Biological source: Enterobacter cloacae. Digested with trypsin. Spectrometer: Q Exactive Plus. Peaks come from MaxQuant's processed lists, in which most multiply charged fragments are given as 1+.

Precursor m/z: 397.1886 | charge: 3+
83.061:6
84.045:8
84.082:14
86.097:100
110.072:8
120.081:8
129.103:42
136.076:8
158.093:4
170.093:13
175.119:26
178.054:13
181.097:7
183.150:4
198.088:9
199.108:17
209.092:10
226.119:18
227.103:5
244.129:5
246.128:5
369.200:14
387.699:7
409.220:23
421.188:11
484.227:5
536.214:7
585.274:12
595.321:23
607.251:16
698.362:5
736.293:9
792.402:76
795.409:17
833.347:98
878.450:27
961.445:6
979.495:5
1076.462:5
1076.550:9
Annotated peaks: imm. E-18 at 84.045, imm. K-17 at 84.082, imm. L/I at 86.097, y1-17 at 158.093, y1 at 175.119, int(PE-28) at 199.108, int(PE-18) at 209.092, int(PE) at 227.103, int(DK) at 244.129, y3 at 421.188, y4 at 536.214, y5 at 607.251, y6 at 736.293, y7 at 833.347, y8 at 961.445, y9 at 1076.462
Peptide: IDKPEADMDR (very high, 99%)
Mods: none
Formula: C48H80N14O19S
Monoisotopic mass: 1188.5445 Da
Mass error: -0.4 ppm
Order taken from the database: M8-D9